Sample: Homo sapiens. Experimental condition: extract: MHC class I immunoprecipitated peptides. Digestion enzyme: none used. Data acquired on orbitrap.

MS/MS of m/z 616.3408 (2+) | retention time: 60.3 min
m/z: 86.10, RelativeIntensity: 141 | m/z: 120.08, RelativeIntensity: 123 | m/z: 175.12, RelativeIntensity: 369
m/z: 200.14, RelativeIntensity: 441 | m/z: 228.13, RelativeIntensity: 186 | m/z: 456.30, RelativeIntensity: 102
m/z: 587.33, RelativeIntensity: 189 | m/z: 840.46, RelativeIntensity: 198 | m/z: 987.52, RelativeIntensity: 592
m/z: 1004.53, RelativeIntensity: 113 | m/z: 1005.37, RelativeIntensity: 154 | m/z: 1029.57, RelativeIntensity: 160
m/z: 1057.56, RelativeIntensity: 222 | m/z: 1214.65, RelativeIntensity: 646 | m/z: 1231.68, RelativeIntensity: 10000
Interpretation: NIFNRMPIAR
Probability correct: 90%
Monoisotopic mass: 1230.6655 Da
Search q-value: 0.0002
Protein: Apoptosis-inducing factor 1, mitochondrial (AIFM1, O95831)
Organism: Homo sapiens
Precursor neutral mass: 1230.667 Da
Order not shown by the fragments: N1-I2, F3-R5, P7-A9
Assigned peaks:
m/z: 86.10, RelativeIntensity: 141, ion: immonium L/I | m/z: 120.08, RelativeIntensity: 123, ion: immonium F | m/z: 175.12, RelativeIntensity: 369, ion: y(1)
m/z: 200.14, RelativeIntensity: 441, ion: a(2) | m/z: 228.13, RelativeIntensity: 186, ion: b(2) | m/z: 456.30, RelativeIntensity: 102, ion: y(4)
m/z: 587.33, RelativeIntensity: 189, ion: y(5) | m/z: 840.46, RelativeIntensity: 198, ion: y(7)-NH3 | m/z: 987.52, RelativeIntensity: 592, ion: y(8)-NH3
m/z: 1004.53, RelativeIntensity: 113, ion: ? | m/z: 1005.37, RelativeIntensity: 154, ion: ? | m/z: 1029.57, RelativeIntensity: 160, ion: a(9)
m/z: 1057.56, RelativeIntensity: 222, ion: b(9) | m/z: 1214.65, RelativeIntensity: 646, ion: ? | m/z: 1231.68, RelativeIntensity: 10000, ion: precursor